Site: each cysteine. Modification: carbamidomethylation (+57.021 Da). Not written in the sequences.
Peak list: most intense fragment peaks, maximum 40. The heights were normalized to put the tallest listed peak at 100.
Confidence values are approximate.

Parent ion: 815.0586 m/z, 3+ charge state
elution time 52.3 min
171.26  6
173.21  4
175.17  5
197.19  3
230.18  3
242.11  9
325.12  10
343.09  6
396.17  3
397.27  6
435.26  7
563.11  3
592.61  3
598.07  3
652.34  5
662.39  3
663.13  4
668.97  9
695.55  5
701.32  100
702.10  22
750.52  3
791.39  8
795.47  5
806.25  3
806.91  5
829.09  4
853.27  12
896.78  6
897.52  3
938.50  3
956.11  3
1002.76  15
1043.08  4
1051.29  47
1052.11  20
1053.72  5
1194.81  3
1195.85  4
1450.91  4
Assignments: y1 (175.17) | y5 (662.39) | y6 (791.39) | y6^2 (396.17) | y7 (938.50) | y15^2 (853.27) | y16^2 (896.78) | y16^3 (598.07) | y18^2 (1002.76) | y18^3 (668.97) | y19^2 (1051.29) | y19^3 (701.32) | b2 (171.26) | b3 (242.11) | b4 (343.09) | b7 (652.34) | y14-H2O^2 (795.47) | b4-H2O (325.12)
Sequences that fit:
1. LGATPPDSPGTPVEADFEAQCKR (99%)
Chemical formula: C104H163N29O37S | Precursor error: +2.2 ppm | Intensity explained: 68% | Bond coverage: 10 of 22 | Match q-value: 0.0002 | Order not shown by the fragments: L1-G2, P6-D7, P9-D16, A19-K22

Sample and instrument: The biological source of the sample is Methylorubrum extorquens PA1. Conditions of this sample: strain: PA1; material: bacterial cells. Enzyme used for proteolysis: trypsin. The mass spectrometer used was Orbitrap Fusion, with HCD as the fragmentation method. Expect fragment mass errors of up to 0.5 m/z.